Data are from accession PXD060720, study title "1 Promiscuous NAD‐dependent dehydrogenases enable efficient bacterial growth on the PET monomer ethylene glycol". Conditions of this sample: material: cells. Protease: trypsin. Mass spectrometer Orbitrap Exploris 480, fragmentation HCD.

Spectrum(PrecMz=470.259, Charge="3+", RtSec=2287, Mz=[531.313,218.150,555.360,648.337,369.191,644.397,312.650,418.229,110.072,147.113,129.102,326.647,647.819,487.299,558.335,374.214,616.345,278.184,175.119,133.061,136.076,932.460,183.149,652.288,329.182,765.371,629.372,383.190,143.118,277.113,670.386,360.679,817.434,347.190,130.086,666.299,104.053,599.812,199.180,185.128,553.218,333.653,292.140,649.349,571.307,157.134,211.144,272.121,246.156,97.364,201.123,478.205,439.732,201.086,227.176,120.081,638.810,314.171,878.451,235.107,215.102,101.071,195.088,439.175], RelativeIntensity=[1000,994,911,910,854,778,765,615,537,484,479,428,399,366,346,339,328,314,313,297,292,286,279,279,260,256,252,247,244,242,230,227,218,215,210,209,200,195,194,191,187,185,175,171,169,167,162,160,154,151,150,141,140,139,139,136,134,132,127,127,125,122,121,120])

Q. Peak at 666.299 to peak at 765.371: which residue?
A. The separation is 99.072, consistent with valine (V) at residue mass 99.068.

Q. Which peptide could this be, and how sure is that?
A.
  LPGHM[Oxidation]NVLLAEAK (prob. 0.99)

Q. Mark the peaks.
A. 104.053 immonium M, 110.072 immonium H, 129.102 y1-H2O, 130.086 y1-NH3, 147.113 y1, 157.134 internal-LA-CO, 183.149 a2, 185.128 internal-LA, 195.088 internal-GH, 199.180 internal-LL-CO, 201.086 internal-AE, 201.123 y2-NH3, 211.144 b2, 218.150 y2, 227.176 internal-LL, 272.121 internal-AEA, 292.140 internal-PGH, 314.171 internal-LAE, 329.182 y3-H2O, 333.653 b6^2, 347.190 y3, 383.190 b7^2, 418.229 y4, 439.175 internal-PGHM[Oxidation], 439.732 b8^2, 531.313 y5, 553.218 internal-PGHM[Oxidation]N, 571.307 y10^2, 599.812 y11^2, 616.345 y12-CH4SO^2, 644.397 y6, 648.337 y12^2, 652.288 internal-PGHM[Oxidation]NV, 666.299 b6, 765.371 b7, 878.451 b8

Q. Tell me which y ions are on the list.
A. y1, y2, y3, y4, y5, y6, y10, y11 and y12.

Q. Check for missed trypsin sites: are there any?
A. No missed sites.

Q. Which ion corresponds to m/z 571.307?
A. Assignment for m/z 571.307: y10^2, i.e. the last 10 residues (HMNVLLAEAK), charge 2+.